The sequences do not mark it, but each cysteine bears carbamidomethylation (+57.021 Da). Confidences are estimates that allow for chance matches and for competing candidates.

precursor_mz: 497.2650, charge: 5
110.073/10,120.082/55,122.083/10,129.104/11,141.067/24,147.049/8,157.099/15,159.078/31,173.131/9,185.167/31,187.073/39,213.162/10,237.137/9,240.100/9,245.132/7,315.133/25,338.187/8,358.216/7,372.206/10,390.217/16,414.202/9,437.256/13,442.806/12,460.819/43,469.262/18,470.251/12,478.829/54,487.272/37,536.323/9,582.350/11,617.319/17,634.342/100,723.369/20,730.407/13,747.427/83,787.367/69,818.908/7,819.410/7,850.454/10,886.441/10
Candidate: KNFPFLVGEQVTVHVPMM(+15.99)HQK, low, 60%; alternatively KNFPFLVGEQVTVHVPM(+15.99)MHQK, very low, 30%
Taxon: Homo sapiens
Observed mass: 2481.289 Da
Matched peaks, assuming the first:
  634.342 b5
  747.427 b6
  787.367 y6
  120.082 imm F
  187.073 int. GE
  487.272 b4
  185.167 int. LV-CO
  159.078 int. GE-CO
  315.133 int. GEQ
  723.369 y6-CH4SO
  469.262 b4-H2O
  617.319 b5-NH3
  390.217 b3
  157.099 int. VG
  437.256 int. VTVH
  730.407 b13++
  129.104 y1-H2O
  372.206 b3-H2O
  886.441 y7
  110.073 imm H
  213.162 int. LV
  237.137 int. VH
  414.202 int. VGEQ
  338.187 int. TVH
  819.410 y14++ M+1
  245.132 int. FP
  358.216 int. PFL
  818.908 y14++

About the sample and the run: In terms of species, the sample is from Homo sapiens. The protease used was trypsin. Fragmentation mode: HCD.